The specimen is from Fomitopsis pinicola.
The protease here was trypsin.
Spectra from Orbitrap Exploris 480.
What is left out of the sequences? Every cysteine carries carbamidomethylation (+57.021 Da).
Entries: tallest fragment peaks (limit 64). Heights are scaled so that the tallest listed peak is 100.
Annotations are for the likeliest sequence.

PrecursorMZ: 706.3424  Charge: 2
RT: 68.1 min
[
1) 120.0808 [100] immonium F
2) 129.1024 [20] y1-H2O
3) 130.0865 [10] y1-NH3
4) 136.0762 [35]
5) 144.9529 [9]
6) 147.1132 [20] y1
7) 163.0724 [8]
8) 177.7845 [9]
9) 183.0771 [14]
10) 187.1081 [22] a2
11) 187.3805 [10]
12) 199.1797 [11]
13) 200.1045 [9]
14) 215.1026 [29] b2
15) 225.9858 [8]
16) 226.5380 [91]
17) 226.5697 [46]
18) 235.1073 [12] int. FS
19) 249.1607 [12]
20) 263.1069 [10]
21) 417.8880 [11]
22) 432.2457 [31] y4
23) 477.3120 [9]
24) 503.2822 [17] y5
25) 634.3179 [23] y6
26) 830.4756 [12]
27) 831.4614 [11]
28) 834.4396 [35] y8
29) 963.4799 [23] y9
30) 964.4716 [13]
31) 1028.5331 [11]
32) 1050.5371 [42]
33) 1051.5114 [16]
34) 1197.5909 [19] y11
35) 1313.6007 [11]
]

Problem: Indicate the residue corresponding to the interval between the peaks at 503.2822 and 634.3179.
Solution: With a residue mass of 131.0405, methionine (M) matches the gap of 131.0357.

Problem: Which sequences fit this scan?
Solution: VDFSESLMAGEVK (0.99)

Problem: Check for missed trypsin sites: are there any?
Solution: Count: 0.

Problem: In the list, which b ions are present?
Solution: b2.

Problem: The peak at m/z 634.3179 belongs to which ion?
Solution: Identity of m/z 634.3179: y6 - the last 6 residues (MAGEVK), charge 1+.